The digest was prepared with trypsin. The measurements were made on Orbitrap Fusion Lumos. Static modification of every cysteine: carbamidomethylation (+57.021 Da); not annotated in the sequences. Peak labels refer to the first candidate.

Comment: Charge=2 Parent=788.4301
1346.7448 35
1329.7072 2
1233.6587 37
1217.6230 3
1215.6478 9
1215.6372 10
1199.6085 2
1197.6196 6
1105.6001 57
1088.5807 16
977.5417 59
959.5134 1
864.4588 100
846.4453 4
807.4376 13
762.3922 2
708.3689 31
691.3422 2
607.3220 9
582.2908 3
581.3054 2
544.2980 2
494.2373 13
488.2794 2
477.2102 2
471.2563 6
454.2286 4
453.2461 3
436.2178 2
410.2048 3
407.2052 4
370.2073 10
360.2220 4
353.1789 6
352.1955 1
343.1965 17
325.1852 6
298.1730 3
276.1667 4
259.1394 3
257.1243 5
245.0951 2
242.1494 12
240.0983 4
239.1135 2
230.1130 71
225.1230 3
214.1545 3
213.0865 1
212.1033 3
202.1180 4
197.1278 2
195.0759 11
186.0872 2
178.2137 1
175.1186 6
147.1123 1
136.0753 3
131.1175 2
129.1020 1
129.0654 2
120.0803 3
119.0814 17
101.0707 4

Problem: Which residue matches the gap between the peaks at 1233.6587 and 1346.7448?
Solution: The gap is 113.0861, which matches leucine or isoleucine (L/I), residue mass 113.0841.

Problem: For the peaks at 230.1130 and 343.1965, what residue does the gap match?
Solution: Observed difference: 113.0835. Matching residue: leucine or isoleucine (L/I). Residue mass: 113.0841.

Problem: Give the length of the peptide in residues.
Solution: 14 residues long.

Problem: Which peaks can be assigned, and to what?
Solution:
y1 +R: 175.1186
y2 +T: 276.1667
y3 +M: 407.2052
y4 +S: 494.2373
y5 +L: 607.3220
y6 +T: 708.3689
y7 +V: 807.4376
y8 +G: 864.4588
y9 +L: 977.5417
y10 +Q: 1105.6001
y11 +Q: 1233.6587
y12 +L: 1346.7448
b2 +TQ: 230.1130
b3 +L: 343.1965
b4 +Q: 471.2563
y2-NH3: 259.1394
y4-NH3: 477.2102
y6-NH3: 691.3422
y8-H2O: 846.4453
y10-NH3: 1088.5807
y10-H2O²⁺: 544.2980
y11-H2O: 1215.6478
y12-NH3: 1329.7072
b2-H2O: 212.1033
b2-NH3: 213.0865
b3-H2O: 325.1852
b4-H2O: 453.2461
b4-NH3: 454.2286
b5-H2O: 581.3054
b5-NH3: 582.2908
a2: 202.1180
internal-QL-CO: 214.1545
internal-QL: 242.1494
internal-QQ: 257.1243
internal-QLQ: 370.2073
immonium Q: 101.0707

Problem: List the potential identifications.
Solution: TQLQQLGVTLSMTR (prob. 0.99)

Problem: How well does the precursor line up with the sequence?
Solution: +0.4 ppm, based on a calculated m/z of 788.4298.